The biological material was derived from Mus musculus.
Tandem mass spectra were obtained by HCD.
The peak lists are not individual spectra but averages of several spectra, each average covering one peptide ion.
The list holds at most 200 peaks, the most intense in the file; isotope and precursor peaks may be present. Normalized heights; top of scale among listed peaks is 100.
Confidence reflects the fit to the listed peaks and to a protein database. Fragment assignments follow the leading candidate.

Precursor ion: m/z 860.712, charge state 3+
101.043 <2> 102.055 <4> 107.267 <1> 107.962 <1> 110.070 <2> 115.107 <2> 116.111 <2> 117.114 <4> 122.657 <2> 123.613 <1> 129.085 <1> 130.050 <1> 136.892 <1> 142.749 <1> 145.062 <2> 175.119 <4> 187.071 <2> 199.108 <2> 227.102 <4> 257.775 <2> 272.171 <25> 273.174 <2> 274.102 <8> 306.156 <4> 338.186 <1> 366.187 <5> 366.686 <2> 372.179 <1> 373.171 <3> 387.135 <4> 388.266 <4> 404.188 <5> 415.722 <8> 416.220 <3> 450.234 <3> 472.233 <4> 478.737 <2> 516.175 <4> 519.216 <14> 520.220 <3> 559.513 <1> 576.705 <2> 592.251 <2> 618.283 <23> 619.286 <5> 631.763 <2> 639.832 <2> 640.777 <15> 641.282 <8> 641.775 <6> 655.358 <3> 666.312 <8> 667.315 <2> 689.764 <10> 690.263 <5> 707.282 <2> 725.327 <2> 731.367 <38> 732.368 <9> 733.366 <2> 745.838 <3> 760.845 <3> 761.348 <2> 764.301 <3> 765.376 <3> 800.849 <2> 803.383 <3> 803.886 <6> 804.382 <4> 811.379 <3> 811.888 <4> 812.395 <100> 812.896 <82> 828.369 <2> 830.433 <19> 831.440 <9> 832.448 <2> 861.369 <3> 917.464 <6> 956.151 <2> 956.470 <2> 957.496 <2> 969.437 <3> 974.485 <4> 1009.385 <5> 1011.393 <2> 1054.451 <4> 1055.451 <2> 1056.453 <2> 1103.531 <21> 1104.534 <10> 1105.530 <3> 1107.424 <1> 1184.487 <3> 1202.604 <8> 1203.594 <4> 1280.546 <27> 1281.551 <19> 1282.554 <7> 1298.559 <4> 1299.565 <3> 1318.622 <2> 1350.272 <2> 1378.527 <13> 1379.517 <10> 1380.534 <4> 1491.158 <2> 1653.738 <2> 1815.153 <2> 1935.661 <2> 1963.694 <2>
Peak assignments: 102.055 = immonium E, 110.070 = immonium H, 115.107 = reporter ion, 116.111 = reporter ion, 117.114 = reporter ion, 145.062 = internal SG, 175.119 = y_1, 187.071 = internal GE, 199.108 = internal PE-CO, 227.102 = internal PE, 272.171 = y_2, 273.174 = y_2 isotope, 274.102 = internal SGE, 373.171 = internal VSGE, 387.135 = internal PEC[+57.0215], 404.188 = b_3, 472.233 = y_4-H3PO4, 516.175 = internal PEC[+57.0215]E, 519.216 = b_4, 520.220 = b_4 isotope, 592.251 = y_10-H3PO4++, 618.283 = b_5, 619.286 = b_5 isotope, 640.777 = y_11-H3PO4++, 641.282 = y_11-H3PO4++ isotope, 641.775 = y_11-H3PO4++ 2nd isotope, 666.312 = y_6-H3PO4, 667.315 = y_6-H3PO4 isotope, 689.764 = y_11++, 690.263 = y_11++ isotope, 731.367 = b_6, 732.368 = b_6 isotope, 733.366 = b_6 2nd isotope, 765.376 = y_7-H3PO4, 830.433 = b_7, 831.440 = b_7 isotope, 832.448 = b_7 2nd isotope, 917.464 = b_8, 956.470 = b_9-H2O, 974.485 = b_9, 1054.451 = y_9-H3PO4, 1055.451 = y_9-H3PO4 isotope, 1056.453 = y_9-H3PO4 2nd isotope, 1103.531 = b_10, 1104.534 = b_10 isotope, 1105.530 = b_10 2nd isotope, 1202.604 = b_11, 1203.594 = b_11 isotope, 1280.546 = y_11-H3PO4, 1281.551 = y_11-H3PO4 isotope, 1282.554 = y_11-H3PO4 2nd isotope, 1378.527 = y_11, 1379.517 = y_11 isotope, 1380.534 = y_11 2nd isotope
Candidate peptides:
#1 [+144.1021]-GSDDVLVSGEVPEC[+57.0215]EVGHMS[+79.9663]PR, probability 99%
PTMs: an iTRAQ 4-plex tag on the N-terminus, carbamidomethylation on C14 and phosphorylation on S20; Formula: C100[13C]3H167N29[15N]O41PS2; Matched intensity: 56%; Bond coverage: 11 of 21; Source protein: Biorientation of chromosomes in cell division protein 1-like 1 (Bod1l, E9Q6J5); Residues: 1982-2003